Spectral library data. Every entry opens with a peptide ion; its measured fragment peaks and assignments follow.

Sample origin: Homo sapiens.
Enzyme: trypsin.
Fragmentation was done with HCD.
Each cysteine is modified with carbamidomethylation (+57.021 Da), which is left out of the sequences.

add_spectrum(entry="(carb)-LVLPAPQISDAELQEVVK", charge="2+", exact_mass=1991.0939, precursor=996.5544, peaks=[(147.113, 8, "y1"), (157.097, 43, "b1"), (159.092, 8), (226.118, 28, "int. PQ"), (228.170, 8, "a2"), (256.165, 100, "b2"), (284.160, 8), (339.203, 14, "int. PQI"), (369.249, 26, "b3"), (394.208, 9, "int. PAPQ"), (507.292, 8, "int. PAPQI"), (561.052, 9), (630.346, 28), (715.431, 8, "y6"), (719.879, 8, "y13-NH3++"), (720.383, 9, "y13-NH3++ iso1"), (728.389, 73, "y13++"), (812.433, 40, "y15++"), (868.976, 19, "y16++"), (915.518, 12, "y8"), (935.431, 9), (975.484, 9), (1030.542, 9, "y9"), (1033.507, 9), (1055.442, 9), (1117.576, 30, "y10"), (1133.557, 9), (1147.591, 8), (1150.559, 8), (1153.555, 9), (1154.553, 10), (1230.659, 25, "y11"), (1279.625, 10), (1378.677, 8), (1455.767, 45, "y13"), (1464.727, 10), (1465.729, 12), (1477.755, 8), (1526.789, 8), (1623.860, 85, "y15")])
Reliability: 0.99

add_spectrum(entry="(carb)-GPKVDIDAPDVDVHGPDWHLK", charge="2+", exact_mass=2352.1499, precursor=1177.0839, peaks=[(281.160, 17), (283.176, 9), (309.155, 22, "b3-NH3"), (326.182, 46, "b3"), (382.244, 17), (397.255, 14, "y3"), (425.249, 15, "b4"), (497.271, 16), (523.247, 9, "b5-NH3"), (540.277, 13, "b5"), (583.334, 42, "y4"), (610.355, 13), (636.332, 9, "b6-NH3"), (725.380, 24), (768.391, 14, "b7"), (795.416, 12, "y6"), (796.419, 28), (822.403, 8, "b8-NH3"), (839.420, 9, "b8"), (852.435, 45, "y7"), (907.950, 8), (989.489, 26, "y8"), (1014.990, 10), (1082.520, 8), (1083.024, 13), (1088.564, 39, "y9"), (1146.565, 17), (1155.579, 100), (1168.566, 40, "precursor-NH3++"), (1203.593, 13, "y10"), (1302.656, 19, "y11"), (1458.709, 12), (1459.720, 12), (1514.739, 78, "y13"), (1585.775, 45, "y14"), (1700.802, 33, "y15"), (1727.821, 12), (1813.898, 19, "y16"), (1928.902, 20, "y17"), (2028.005, 9)])
Reliability: 0.99

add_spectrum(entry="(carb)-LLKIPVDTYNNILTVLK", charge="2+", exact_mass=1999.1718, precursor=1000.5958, peaks=[(144.113, 8), (199.180, 7, "int. IL-CO"), (227.175, 11, "int. IL"), (240.170, 5), (244.202, 11), (257.197, 6), (268.165, 3), (285.191, 8), (312.156, 3, "int. PVD"), (313.187, 9), (336.228, 6), (355.269, 5, "int. LKI"), (381.249, 10, "b3-NH3"), (398.275, 100, "b3"), (409.245, 3), (426.271, 8), (460.312, 3, "y4"), (468.354, 8), (483.366, 3, "a4"), (511.361, 13, "b4"), (573.397, 3, "y5"), (745.417, 8, "y13++"), (900.410, 3), (917.436, 8), (1013.496, 2), (1030.516, 4), (1077.624, 3, "y9"), (1113.557, 3), (1178.676, 5, "y10"), (1193.644, 3), (1212.625, 5), (1293.696, 6, "y11"), (1325.695, 3), (1343.700, 3), (1392.774, 3, "y12"), (1471.799, 5), (1473.801, 3), (1489.824, 86, "y13"), (1602.909, 7, "y14"), (1603.912, 9, "y14 iso1")])
Reliability: 0.95

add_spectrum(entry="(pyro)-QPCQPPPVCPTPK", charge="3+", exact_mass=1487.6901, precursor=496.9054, peaks=[(110.072, 19), (120.081, 46), (129.103, 50, "y1-H2O"), (130.087, 33, "y1-NH3"), (131.118, 24), (133.043, 47, "imm(C(cam))"), (136.076, 20), (143.118, 18), (147.113, 49, "y1"), (169.061, 18), (175.119, 19), (178.065, 32), (181.097, 33, "a2"), (186.088, 39), (199.181, 31), (209.092, 33, "b2"), (244.166, 55, "y2"), (289.097, 48), (294.182, 30, "int. PPV"), (359.139, 17, "int. CPT"), (369.123, 53, "b3"), (386.150, 34, "int. PCQ"), (391.235, 19, "int. PPPV"), (424.256, 20, "y4-H2O"), (442.267, 28, "y4"), (448.238, 54, "y8++"), (594.234, 34, "b5"), (602.297, 42, "y5"), (630.783, 23), (660.313, 62), (676.367, 16), (694.382, 24), (701.366, 19, "y6"), (749.394, 31), (750.397, 100), (776.395, 53), (798.418, 72, "y7"), (807.381, 25), (861.429, 22), (895.471, 35, "y8")])
Reliability: 0.99